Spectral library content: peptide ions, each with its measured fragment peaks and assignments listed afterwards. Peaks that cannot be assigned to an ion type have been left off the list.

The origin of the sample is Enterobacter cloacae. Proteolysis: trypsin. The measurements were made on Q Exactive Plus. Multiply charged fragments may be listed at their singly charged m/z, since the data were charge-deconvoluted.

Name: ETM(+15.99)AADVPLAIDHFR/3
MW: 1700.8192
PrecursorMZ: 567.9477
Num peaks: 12
120.08 18 imm. F
175.12 33 y1
213.09 90 b2-H2O
258.11 12 int. AAD
360.12 19 b3-H2O
431.16 7 b4-H2O
459.25 25 y3
574.27 18 y4
687.36 21 y5
758.40 42 y6
871.48 17 y7
968.53 100 y8
Chance of being right: 99%

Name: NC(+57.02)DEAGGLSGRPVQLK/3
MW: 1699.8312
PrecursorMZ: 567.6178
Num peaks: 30
129.10 12 y1-H2O
130.09 7 y1-NH3
133.04 5 imm. C(cam)
147.11 13 y1
217.08 5 int. DE-CO
245.08 9 int. DE
247.09 5 a2
258.05 5 b2-NH3
260.20 10 y2
275.08 15 b2
276.06 5 int. C(+57.02)D
316.11 2 int. DEA
371.23 2 y3-NH3
373.08 2 b3-NH3
388.25 2 y3
390.11 4 b3
405.11 3 int. C(+57.02)DE
584.38 5 y5
797.50 10 y7
867.51 4 y8-NH3
884.53 32 y8
997.62 8 y9
1054.64 18 y10
1111.66 100 y11
1182.70 69 y12
1293.73 24 y13-H2O
1311.74 40 y13
1408.75 6 y14-H2O
1426.77 49 y14
1586.80 8 y15
Chance of being right: 99%

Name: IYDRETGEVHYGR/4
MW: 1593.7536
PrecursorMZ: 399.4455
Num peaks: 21
110.07 50 imm. H
136.08 28 imm. Y
158.09 4 y1-NH3
175.12 19 y1
187.07 2 int. GE
229.12 4 int. EV
232.14 11 y2
237.14 3 int. VH
249.16 6 a2
301.13 2 int. HY
378.18 3 y3-NH3
395.20 60 y3
435.20 3 int. YDR
532.26 100 y4
631.33 22 y5
659.81 3 y11++
660.31 2 b5-NH3
1203.59 12 y10
1318.61 16 y11
1463.67 10 y12-H2O
1481.68 76 y12
Chance of being right: 99%

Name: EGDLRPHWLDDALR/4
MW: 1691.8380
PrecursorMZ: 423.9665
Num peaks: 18
158.09 8 y1-NH3
159.09 73 imm. W
169.06 8 b2-H2O
175.12 65 y1
271.18 4 y2-NH3
288.20 90 y2
359.24 34 y3
474.27 24 y4
504.31 9 int. LRPH
553.27 16 b5-H2O
571.28 7 b5
589.29 20 y5
702.38 10 y6
787.39 100 b7-H2O
973.47 25 b8-H2O
1086.56 12 b9-H2O
1201.58 48 b10-H2O
1316.60 33 b11-H2O
Chance of being right: 99%

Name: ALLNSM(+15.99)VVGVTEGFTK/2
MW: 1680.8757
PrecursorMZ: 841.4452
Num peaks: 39
120.08 6 imm. F
129.10 5 y1-H2O
130.09 3 y1-NH3
147.11 5 y1
157.13 26 a2
185.13 41 b2
200.14 5 int. LN-CO
202.08 4 int. NS
228.13 11 int. LN
235.08 7 int. SM(+15.99)
248.16 12 y2
298.21 10 b3
315.17 4 int. LNS
334.14 6 int. SM(+15.99)V
341.22 3 int. LLN
349.12 10 int. NSM(+15.99)
395.23 6 y3
412.26 3 b4
448.19 6 int. NSM(+15.99)V
452.25 24 y4
563.29 3 y5-H2O
581.29 7 y5
629.30 5 b6-NH3
682.34 46 y6
728.37 4 b7-NH3
745.40 3 b7
781.41 11 y7
820.43 5 y8-H2O
827.44 3 b8-NH3
838.43 100 y8
919.50 3 y9-H2O
937.50 83 y9
1036.57 41 y10
1119.61 13 y11-CH4SO
1183.61 12 y11
1206.64 21 y12-CH4SO
1270.64 26 y12
1320.69 18 y13-CH4SO
1384.68 20 y13
Chance of being right: 99%

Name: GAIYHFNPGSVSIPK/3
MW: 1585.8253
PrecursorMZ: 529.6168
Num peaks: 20
110.07 80 imm. H
120.08 35 imm. F
129.07 17 b2
129.10 32 y1-H2O
130.09 8 y1-NH3
136.08 22 imm. Y
147.11 16 y1
226.16 18 y2-H2O
242.15 15 b3
244.17 100 y2
414.21 11 int. IYH
444.28 16 y4
448.20 8 int. YHF
542.28 8 b5
630.39 14 y6
687.41 18 y7
689.34 8 b6
784.46 28 y8
786.36 8 b7-NH3
803.38 32 b7
Chance of being right: 99%